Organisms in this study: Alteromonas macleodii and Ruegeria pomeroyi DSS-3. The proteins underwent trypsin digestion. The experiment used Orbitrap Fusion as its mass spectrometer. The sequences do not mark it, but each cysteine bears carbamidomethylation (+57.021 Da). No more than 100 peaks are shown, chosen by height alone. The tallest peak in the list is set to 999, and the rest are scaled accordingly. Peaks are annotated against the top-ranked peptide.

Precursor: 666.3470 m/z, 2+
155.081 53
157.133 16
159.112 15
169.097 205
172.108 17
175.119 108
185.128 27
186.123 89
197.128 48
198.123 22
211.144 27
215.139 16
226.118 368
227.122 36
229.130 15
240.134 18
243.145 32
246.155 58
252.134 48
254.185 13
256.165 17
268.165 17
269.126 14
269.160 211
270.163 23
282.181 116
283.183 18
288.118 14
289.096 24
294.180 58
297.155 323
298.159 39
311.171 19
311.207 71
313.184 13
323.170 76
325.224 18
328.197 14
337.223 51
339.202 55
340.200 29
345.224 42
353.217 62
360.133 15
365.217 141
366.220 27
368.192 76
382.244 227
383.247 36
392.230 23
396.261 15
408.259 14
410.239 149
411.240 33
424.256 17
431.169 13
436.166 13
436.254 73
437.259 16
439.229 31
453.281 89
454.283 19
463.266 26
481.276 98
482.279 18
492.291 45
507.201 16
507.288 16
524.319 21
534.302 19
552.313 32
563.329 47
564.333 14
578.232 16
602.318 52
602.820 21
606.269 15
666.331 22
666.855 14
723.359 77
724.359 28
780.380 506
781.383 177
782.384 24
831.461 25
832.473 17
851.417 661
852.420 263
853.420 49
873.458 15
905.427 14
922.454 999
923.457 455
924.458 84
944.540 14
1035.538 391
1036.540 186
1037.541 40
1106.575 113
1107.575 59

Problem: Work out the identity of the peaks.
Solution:
m/z 175.12: y1
m/z 246.16: y2
m/z 345.22: y3
m/z 492.29: y4
m/z 563.33: y5
m/z 723.36: y6
m/z 780.38: y7
m/z 851.42: y8
m/z 922.45: y9
m/z 1035.54: y10
m/z 1106.58: y11
m/z 602.32: y12^2
m/z 226.12: b3
m/z 297.16: b4
m/z 410.24: b5
m/z 481.28: b6
m/z 552.31: b7
m/z 229.13: y2-17
m/z 328.20: y3-17
m/z 905.43: y9-17
m/z 392.23: b5-18
m/z 463.27: b6-18
m/z 534.30: b7-18
m/z 198.12: a3
m/z 269.16: a4
m/z 382.24: a5
m/z 453.28: a6
m/z 524.32: a7
m/z 155.08: internal-GP
m/z 157.13: internal-AL-28
m/z 169.10: internal-PA
m/z 185.13: internal-AL
m/z 256.17: internal-ALA
m/z 282.18: internal-PAL
m/z 289.10: internal-AGC
m/z 313.18: internal-LAAG
m/z 339.20: internal-GPAL
m/z 353.22: internal-PALA
m/z 360.13: internal-AAGC
m/z 424.26: internal-PALAA
m/z 436.17: internal-GCAF
m/z 227.12: b3 13C
m/z 270.16: a4 13C
m/z 283.18: internal-PAL 13C
m/z 298.16: b4 13C
m/z 383.25: a5 13C
m/z 411.24: b5 13C
m/z 454.28: a6 13C
m/z 482.28: b6 13C
m/z 564.33: y5 13C
m/z 602.82: y12^2 13C
m/z 724.36: y6 13C
m/z 781.38: y7 13C
m/z 782.38: y7 13C2
m/z 852.42: y8 13C
m/z 853.42: y8 13C2
m/z 923.46: y9 13C
m/z 924.46: y9 13C2
m/z 1036.54: y10 13C
m/z 1037.54: y10 13C2
m/z 1107.58: y11 13C

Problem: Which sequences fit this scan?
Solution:
1. AGPALAAGCAFVAR (very high, 99%)